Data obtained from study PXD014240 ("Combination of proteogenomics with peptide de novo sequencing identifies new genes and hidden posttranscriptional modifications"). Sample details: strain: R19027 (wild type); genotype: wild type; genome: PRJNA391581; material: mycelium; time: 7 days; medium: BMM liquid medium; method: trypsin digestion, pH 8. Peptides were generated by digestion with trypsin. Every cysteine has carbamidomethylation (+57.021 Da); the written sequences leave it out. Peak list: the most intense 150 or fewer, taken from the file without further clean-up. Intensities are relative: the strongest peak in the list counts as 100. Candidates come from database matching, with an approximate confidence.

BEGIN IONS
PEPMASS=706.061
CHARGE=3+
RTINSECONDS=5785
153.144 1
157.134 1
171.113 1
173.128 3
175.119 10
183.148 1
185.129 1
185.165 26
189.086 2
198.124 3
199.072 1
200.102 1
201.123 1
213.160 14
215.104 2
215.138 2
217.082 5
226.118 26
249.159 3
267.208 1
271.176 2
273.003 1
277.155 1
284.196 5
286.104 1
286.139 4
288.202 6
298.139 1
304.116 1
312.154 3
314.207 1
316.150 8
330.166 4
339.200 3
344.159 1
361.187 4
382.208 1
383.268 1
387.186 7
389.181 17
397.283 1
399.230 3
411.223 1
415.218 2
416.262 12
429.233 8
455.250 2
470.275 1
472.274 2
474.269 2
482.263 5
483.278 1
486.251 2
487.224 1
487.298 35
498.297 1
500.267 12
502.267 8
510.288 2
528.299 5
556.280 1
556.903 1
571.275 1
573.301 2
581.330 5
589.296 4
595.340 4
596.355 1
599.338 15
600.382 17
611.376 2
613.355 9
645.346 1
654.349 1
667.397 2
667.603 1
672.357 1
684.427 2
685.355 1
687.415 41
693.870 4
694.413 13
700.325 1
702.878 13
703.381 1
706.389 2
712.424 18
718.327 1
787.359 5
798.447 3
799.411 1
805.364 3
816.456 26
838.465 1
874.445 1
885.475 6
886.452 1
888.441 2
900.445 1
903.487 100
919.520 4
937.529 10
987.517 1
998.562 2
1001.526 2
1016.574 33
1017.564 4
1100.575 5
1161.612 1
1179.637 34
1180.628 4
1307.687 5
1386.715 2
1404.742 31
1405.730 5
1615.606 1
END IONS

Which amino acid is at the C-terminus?
R = arginine.

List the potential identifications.
VLTDVALPQYLSESIAQLR (prob. 0.99)

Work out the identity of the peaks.
internal AL-28 157.13; internal VA 171.11; internal LS-28 173.13; y1 175.12; internal AL 185.13; a2 185.17; internal TD-28 189.09; internal PQ-28 198.12; internal TD-18 199.07; internal AQ 200.10; internal LS 201.12; b2 213.16; internal DV 215.10; internal LT 215.14; internal TD 217.08; internal PQ 226.12; internal YL-28 249.16; y2-17 271.18; internal YL 277.16; internal VAL 284.20; internal DVA 286.14; y2 288.20; internal TDV-18 298.14; internal LTD-18 312.15; b3 314.21; internal TDV 316.15; internal LTD 330.17; internal LPQ 339.20; internal TDVA 387.19; internal PQY 389.18; y3-17 399.23; b4-18 411.22; y3 416.26; b4 429.23; y4-17 470.28; y4 487.30; internal LPQY 502.27; b5-18 510.29; b5 528.30; b6-18 581.33; internal PQYLS 589.30; b6 599.34; y5 600.38; y11-18^2 645.35; y11^2 654.35; a7 684.43; y6 687.42; y12-18^2 693.87; b7-18 694.41; y12^2 702.88; y12^2+i 703.38; b7 712.42; y7-18 798.45; y7 816.46; y8-18 885.48; y8-17 886.45; y8 903.49; b9-18 919.52; b9 937.53; y9-18 998.56; y9 1016.57; y10 1179.64; y11 1307.69; y12 1404.74

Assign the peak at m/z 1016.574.
The peak at m/z 1016.574 belongs to y9, i.e. the last 9 residues (LSESIAQLR), charge 1+.

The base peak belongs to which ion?
mz=903.487; ion=y8; description=the last 8 residues (SESIAQLR), charge 1+

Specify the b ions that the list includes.
b2, b3, b4, b5, b6, b7 and b9.

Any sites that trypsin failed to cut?
Missed sites: 0.